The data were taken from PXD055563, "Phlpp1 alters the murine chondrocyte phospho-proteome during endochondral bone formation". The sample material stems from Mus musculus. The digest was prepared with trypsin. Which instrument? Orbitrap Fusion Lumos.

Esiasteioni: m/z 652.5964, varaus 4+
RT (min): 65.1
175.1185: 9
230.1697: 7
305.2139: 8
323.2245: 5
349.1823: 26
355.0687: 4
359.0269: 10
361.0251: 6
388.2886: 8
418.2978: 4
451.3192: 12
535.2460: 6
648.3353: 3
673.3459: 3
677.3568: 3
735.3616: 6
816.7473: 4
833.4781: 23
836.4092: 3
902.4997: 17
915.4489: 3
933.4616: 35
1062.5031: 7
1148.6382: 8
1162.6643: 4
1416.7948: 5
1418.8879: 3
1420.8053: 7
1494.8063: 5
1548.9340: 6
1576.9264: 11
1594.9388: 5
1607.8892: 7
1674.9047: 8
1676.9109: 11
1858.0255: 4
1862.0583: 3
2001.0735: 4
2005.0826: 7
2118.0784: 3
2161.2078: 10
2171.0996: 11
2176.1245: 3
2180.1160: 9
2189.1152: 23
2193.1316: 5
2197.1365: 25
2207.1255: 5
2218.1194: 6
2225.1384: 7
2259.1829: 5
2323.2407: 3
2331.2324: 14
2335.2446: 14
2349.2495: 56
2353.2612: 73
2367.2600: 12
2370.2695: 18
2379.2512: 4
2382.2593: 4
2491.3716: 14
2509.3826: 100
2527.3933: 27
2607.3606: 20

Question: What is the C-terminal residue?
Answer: The residue is arginine (R).

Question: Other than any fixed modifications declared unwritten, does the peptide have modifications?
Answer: Yes, it is modified: a TMTpro tag on the N-terminus, phosphorylation on S6 and a TMTpro tag on K8.

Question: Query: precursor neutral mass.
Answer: The calculation (m/z − 1.00728) × 4 returns 2606.356 Da.

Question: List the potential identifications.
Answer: [+304.2071]-LSRGDS[+79.9663]LK[+304.2071]EPTSIADSSR
Assignment confidence: 99%

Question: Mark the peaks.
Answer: y9 at 933.46 | y3 at 349.18 | b5 at 833.48 | precursor at 2607.36 | b6-H3PO4 at 902.50 | b9-H3PO4 at 1576.93 | y13-H3PO4 at 1676.91 | b15-H3PO4 at 2161.21 | y1 at 175.12 | intact tag at 305.21 | b9 at 1674.90 | y12 at 1607.89 | y10 at 1062.50 | y7 at 735.36 | y5 at 535.25 | b15 at 2259.18 | y11 at 1494.81 | b1 at 418.30 | b12-H3PO4 at 1862.06 | y8 at 836.41 | y9-H2O at 915.45 | y6 at 648.34

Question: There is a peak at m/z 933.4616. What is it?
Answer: Assignment for m/z 933.4616: y9, i.e. the last 9 residues (PTSIADSSR), charge 1+.